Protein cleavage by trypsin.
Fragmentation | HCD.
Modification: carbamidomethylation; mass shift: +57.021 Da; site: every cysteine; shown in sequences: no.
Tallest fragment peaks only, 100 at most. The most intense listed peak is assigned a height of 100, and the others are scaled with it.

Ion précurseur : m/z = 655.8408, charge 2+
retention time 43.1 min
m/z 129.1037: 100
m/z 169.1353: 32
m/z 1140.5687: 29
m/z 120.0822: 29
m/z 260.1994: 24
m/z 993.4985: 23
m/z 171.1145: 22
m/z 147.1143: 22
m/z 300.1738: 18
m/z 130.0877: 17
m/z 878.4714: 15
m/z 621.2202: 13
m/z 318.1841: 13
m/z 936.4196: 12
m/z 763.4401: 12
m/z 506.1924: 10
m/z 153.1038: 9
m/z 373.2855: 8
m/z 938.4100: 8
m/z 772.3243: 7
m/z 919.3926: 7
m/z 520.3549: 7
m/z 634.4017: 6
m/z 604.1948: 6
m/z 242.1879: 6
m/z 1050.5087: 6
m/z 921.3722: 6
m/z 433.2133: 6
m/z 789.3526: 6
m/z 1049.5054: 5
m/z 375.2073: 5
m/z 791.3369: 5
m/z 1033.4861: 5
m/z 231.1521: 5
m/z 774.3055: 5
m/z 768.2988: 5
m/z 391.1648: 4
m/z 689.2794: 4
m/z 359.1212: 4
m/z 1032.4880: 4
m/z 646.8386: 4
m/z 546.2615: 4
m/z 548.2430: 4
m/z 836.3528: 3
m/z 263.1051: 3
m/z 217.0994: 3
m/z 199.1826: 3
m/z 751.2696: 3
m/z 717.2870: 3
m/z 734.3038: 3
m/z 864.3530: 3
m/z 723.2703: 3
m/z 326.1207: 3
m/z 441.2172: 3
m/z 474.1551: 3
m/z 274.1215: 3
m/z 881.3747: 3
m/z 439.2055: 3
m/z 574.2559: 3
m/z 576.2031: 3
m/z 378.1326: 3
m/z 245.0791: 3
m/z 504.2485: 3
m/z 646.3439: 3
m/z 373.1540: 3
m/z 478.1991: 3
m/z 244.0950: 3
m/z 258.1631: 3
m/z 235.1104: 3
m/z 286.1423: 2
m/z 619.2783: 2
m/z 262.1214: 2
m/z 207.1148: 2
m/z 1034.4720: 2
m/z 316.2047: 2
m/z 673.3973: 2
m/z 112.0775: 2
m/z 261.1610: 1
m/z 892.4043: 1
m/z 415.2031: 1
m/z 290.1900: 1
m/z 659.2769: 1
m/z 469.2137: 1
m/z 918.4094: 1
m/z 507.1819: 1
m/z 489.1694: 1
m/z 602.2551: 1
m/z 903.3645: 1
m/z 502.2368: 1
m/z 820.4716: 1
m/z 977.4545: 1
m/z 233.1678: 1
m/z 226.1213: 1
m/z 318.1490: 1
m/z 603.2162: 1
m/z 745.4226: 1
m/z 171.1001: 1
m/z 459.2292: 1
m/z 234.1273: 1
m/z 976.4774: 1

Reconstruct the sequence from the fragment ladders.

The precursor sits at m/z 655.8408 with charge 2+, so the neutral mass is 1309.667 Da.

Reading from the C-terminal end, the y series starts at water plus a proton (19.018):
y1 147.1143: +128.0965 = K
y2 260.1994: +113.0851 = L/I
y3 373.2855: +113.0861 = L/I
y4 520.3549: +147.0694 = F
y5 634.4017: +114.0468 = N
y6 763.4401: +129.0384 = E
y7 878.4714: +115.0313 = D
y8 993.4985: +115.0271 = D
y9 1140.5687: +147.0702 = F
MH+ - last y ion: 170.11 = a gap (could be A + V, or G + L/I, in either order)

b ions read from the N-terminal end; the starting point is a proton (1.007):
b? 171.1145: +170.1072 = a gap (could be A + V, or G + L/I, in either order)
b? 318.1841: +147.0696 = F
b? 433.2133: +115.0292 = D
b? 548.2430: +115.0297 = D

These singly charged ions give only part of the sequence: [170.1072 Da]FDDENFLLK. L stands for leucine or isoleucine, which have the same mass.

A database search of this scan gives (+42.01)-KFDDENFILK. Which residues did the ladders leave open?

The gap of 170.1072 is (+42.01)-K, calculated 170.106.
Calculated mass 1309.655 Da; observed 1309.667 Da.

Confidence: confident, 99%
Ions assigned:
y1-H2O 129.1037
y9 1140.5687
immonium F 120.0822
y2 260.1994
y8 993.4985
b1 171.1145
y1 147.1143
b2-H2O 300.1738
y1-NH3 130.0877
y7 878.4714
b2 318.1841
y6 763.4401
DENF internal 506.1924
y3 373.2855
y4 520.3549
y5 634.4017
y2-H2O 242.1879
b7-NH3 921.3722
b3 433.2133
NFI internal 375.2073
b6-NH3 774.3055
ENF internal 391.1648
DEN internal 359.1212
parent-H2O++ 646.8386
b4 548.2430
FD internal 263.1051
DDEN internal 474.1551
FDD internal 378.1326
DE internal 245.0791
ENFI internal 504.2485
ENF-H2O internal 373.1540
EN internal 244.0950
FD-CO internal 235.1104
NF internal 262.1214
FI internal 261.1610
b3-H2O 415.2031
a2 290.1900
b5-H2O 659.2769
FI-CO internal 233.1678
NF-CO internal 234.1273
y8-NH3 976.4774